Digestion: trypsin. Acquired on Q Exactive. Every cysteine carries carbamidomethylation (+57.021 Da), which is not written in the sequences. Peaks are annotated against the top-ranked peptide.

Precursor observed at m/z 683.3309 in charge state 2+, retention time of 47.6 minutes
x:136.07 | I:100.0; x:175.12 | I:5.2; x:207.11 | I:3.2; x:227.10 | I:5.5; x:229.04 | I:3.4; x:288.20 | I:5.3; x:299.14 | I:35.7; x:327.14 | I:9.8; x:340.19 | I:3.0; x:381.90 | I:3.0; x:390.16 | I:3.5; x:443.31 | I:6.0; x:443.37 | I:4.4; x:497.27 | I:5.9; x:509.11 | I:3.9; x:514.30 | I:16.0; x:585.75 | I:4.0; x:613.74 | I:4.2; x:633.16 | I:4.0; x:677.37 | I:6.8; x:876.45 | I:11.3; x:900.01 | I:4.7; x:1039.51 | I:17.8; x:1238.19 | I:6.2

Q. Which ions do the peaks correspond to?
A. {"175.12": "y1 +R", "288.20": "y2 +L", "514.30": "y4 +PE", "677.37": "y5 +Y", "876.45": "y7 +AQ", "1039.51": "y8 +Y", "327.14": "b2 +YY", "497.27": "y4-NH3", "299.14": "a2", "227.10": "internal PE", "340.19": "internal PEL"}

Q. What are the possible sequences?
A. YYYAQYPELR, probability 99%

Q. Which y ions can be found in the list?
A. y1, y2, y4, y5, y7 and y8.

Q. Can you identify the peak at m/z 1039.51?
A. m/z 1039.51 represents y8, namely the last 8 residues (YAQYPELR), charge 1+.

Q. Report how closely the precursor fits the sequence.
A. The calculated m/z equals 683.3273; accordingly, the error equals +5.2 ppm.